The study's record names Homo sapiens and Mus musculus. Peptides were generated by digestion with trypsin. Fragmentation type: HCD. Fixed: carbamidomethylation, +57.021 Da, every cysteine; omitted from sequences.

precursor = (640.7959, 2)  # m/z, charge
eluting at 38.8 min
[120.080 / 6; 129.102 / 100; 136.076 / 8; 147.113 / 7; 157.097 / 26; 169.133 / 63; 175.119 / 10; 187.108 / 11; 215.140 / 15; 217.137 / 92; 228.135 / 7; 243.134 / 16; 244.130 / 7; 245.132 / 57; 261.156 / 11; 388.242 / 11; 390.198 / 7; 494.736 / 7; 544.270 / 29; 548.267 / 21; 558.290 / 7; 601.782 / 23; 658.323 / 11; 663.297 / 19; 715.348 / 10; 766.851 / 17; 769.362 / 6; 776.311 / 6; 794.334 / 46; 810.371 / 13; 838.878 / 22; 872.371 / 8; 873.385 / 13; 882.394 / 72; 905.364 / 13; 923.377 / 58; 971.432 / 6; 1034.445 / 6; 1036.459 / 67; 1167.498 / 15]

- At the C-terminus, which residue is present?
  K = lysine.

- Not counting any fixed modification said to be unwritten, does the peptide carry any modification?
  No, none.

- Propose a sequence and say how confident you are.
  LMIEMDGTENK
Estimated confidence: 99%

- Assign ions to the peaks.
  129.10 (y1-H2O), 147.11 (y1), 215.14 (internal IE-CO), 217.14 (a2), 243.13 (internal IE), 244.13 (y2-NH3), 245.13 (b2), 261.16 (y2), 390.20 (y3), 548.27 (y5), 663.30 (y6), 794.33 (y7), 873.39 (b8-H2O), 905.36 (y8-H2O), 923.38 (y8), 1036.46 (y9), 1167.50 (y10)

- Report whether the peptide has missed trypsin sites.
  Zero.

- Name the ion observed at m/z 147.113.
  m/z 147.113 is identified as y1, representing the last residue (K), charge 1+.